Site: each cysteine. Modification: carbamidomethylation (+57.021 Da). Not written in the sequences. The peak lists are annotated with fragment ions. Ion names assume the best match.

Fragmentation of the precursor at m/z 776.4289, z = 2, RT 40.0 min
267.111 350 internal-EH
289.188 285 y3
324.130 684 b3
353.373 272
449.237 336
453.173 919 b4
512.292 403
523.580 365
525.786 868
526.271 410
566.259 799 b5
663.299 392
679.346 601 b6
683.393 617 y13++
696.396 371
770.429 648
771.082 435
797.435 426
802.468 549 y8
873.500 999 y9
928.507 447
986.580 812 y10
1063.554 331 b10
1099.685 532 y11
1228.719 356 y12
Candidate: GEHELLAALESIAAK
Estimated probability: 0.90
Modifications: none
Calculated monoisotopic mass: 1550.8304 Da
Cleavages seen: 8 of 14
Protein match: Glycine dehydrogenase (decarboxylating) (gcvP, A0A7Y4MRW8)
Precursor neutral mass: 1550.843 Da

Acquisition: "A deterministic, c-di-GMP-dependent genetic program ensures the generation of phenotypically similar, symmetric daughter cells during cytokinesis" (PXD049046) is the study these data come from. Biological source: Myxococcus xanthus. Sample details: material: cells; treatment: biotin 100 µM and cephalexin 35 µg/ml; time: 4 h; medium: 1% CTT liquid medium; extract: streptavidin enrichment of biotinylated proteins, on-bead tryptic digest. Proteins were cut into peptides with trypsin. For these measurements the instrument was Orbitrap Exploris 480 and fragmentation was done by HCD.